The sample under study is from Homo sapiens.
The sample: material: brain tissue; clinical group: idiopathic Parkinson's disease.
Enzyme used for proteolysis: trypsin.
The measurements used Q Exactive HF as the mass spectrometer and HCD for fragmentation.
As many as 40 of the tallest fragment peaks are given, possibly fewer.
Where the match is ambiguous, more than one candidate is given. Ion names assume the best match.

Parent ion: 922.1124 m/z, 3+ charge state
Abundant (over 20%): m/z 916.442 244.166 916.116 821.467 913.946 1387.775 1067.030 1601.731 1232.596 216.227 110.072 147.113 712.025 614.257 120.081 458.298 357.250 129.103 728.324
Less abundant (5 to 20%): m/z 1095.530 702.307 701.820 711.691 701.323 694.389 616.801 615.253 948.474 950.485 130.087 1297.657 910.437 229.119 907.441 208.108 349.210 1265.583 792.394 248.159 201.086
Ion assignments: 110.072 H immonium, 120.081 F immonium, 129.103 y1-H2O, 130.087 y1-NH3, 147.113 y1, 208.108 b2-H2O, 357.250 y3, 458.298 y4, 614.257 b6-H2O, 616.801 y11 2+, 701.323 b13-H2O 2+, 701.820 b13-NH3 2+, 916.116 precursor-H2O 3+, 916.442 precursor-NH3 3+, 948.474 y9, 1067.030 y19 2+, 1095.530 y10, 1232.596 y11
Assignment: QPFSGDPHMVSVHIHFSNSSDTPIK - strong
PTMs: none; Formula: C122H182N34O38S; Intensity explained: 51%; Bond coverage: 7 of 24; Taxon: Homo sapiens; Neutral mass: 2763.315 Da; Residues the ladder does not order: Q1-D6, P7-I14, S17-D21, P23-I24